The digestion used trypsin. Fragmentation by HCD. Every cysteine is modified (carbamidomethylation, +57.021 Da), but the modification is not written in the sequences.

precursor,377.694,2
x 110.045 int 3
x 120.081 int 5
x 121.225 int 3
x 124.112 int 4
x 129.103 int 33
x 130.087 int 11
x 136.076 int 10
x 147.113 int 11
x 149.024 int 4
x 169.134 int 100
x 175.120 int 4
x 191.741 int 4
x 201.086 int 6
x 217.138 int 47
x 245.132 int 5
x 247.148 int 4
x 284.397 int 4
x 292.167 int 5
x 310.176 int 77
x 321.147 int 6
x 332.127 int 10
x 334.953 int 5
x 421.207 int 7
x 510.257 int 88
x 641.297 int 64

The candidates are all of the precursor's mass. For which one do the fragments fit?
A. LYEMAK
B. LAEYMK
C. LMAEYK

C - LMAEYK. The b and y ions that match come to 3 for A, 3 for B and 5 for C.

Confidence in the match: probable
Fragment assignments: 147.11 (y1); 310.18 (y2); 510.26 (y4); 641.30 (y5); 245.13 (b2); 129.10 (y1-18); 130.09 (y1-17); 292.17 (y2-18); 421.21 (y3-18); 217.14 (a2); 201.09 (int(AE)); 332.13 (int(MAE)); 136.08 (Y immonium)